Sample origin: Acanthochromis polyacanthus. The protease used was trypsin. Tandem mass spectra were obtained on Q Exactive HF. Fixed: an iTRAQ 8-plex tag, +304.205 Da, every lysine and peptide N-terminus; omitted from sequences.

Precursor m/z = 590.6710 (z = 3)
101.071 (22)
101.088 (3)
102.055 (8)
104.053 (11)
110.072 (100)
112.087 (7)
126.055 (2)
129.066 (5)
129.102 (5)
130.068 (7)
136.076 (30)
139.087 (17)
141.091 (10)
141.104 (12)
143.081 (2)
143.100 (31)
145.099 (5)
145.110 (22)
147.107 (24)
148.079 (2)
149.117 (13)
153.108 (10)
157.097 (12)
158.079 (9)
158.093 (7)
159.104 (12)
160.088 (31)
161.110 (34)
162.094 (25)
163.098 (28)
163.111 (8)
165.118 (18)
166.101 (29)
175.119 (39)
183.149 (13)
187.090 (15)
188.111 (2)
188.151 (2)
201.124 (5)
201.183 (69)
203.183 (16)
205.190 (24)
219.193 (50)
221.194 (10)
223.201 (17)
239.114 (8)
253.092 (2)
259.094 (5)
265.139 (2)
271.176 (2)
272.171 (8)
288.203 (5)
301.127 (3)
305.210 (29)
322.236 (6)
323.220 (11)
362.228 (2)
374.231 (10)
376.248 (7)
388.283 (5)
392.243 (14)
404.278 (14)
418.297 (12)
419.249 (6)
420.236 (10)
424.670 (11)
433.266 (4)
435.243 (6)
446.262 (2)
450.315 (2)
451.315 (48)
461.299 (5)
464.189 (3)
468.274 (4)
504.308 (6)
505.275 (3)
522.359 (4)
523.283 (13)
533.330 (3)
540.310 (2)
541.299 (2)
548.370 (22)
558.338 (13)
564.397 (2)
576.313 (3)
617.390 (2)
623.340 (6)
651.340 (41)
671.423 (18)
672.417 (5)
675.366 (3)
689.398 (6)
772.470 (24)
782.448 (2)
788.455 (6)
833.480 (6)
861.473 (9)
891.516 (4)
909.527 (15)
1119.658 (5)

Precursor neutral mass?
Computed: 1768.991 Da. Method: (m/z − 1.00728) × 3.

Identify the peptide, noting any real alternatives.
1. SMQPIHTLAAQIR (very high, 99%)

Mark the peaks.
immonium Q (101.071), immonium M (104.053), immonium H (110.072), immonium R-NH3 (112.087), y1-NH3 (158.093), y1 (175.119), y2-NH3 (271.176), y2 (288.203), cleaved tag (305.210), b1 (392.243), y8-H2O^2 (446.262), b2-H2O (505.275), b2 (523.283), y5-NH3 (541.299), y5 (558.338), a3 (623.340), b3 (651.340), y6 (671.423), y7 (772.470), a5 (833.480), b5 (861.473), y8-H2O (891.516), y8 (909.527), y10 (1119.658)

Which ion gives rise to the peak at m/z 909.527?
The ion y8 accounts for m/z 909.527: the last 8 residues (HTLAAQIR), charge 1+.

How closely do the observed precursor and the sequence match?
Computed m/z 590.6714, giving -0.7 ppm error.